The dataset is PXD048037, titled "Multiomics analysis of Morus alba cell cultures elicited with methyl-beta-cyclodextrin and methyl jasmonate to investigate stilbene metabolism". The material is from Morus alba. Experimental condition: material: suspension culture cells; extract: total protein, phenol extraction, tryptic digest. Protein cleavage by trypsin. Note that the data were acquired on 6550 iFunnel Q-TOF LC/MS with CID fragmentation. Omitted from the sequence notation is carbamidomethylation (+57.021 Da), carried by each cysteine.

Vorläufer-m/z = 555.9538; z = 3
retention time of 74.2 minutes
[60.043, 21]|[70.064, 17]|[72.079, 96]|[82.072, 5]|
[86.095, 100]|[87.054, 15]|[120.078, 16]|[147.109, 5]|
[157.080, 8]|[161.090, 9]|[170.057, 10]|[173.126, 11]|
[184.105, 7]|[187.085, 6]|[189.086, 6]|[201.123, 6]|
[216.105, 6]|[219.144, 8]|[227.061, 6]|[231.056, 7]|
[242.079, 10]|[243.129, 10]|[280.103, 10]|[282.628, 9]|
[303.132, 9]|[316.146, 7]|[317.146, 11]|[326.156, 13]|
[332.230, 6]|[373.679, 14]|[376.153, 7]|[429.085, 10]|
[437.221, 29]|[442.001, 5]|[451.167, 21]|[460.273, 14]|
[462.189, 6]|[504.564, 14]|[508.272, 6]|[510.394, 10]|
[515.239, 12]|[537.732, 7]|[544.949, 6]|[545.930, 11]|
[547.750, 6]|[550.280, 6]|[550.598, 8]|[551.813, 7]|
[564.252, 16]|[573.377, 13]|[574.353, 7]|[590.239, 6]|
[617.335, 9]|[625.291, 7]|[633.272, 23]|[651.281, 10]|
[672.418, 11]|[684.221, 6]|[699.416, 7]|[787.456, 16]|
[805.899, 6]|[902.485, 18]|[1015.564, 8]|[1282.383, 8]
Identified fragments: 60.04 -> S immonium, 72.08 -> V immonium, 86.10 -> L/I immonium, 87.05 -> N immonium, 201.12 -> y2-NH3, 280.10 -> b2, 282.63 -> b5^2+, 373.68 -> b7-H2O^2+, 451.17 -> b4, 460.27 -> y4, 550.28 -> precursor-NH3^3+, 564.25 -> b5, 633.27 -> b6-H2O, 651.28 -> b6, 672.42 -> y6, 787.46 -> y7, 902.49 -> y8, 1015.56 -> y9
Peptide call: [+27.9949]-HNGNISLDDVIEIAK (prob. 85%); else other (prob. 15%)
Mods: formylation on the N-terminus
Theoretical neutral mass: 1664.8370 Da
Precursor mass error: +1.6 ppm
Stretches of unproven order: H1-N2, G3-N4, V10-I11, E12-K15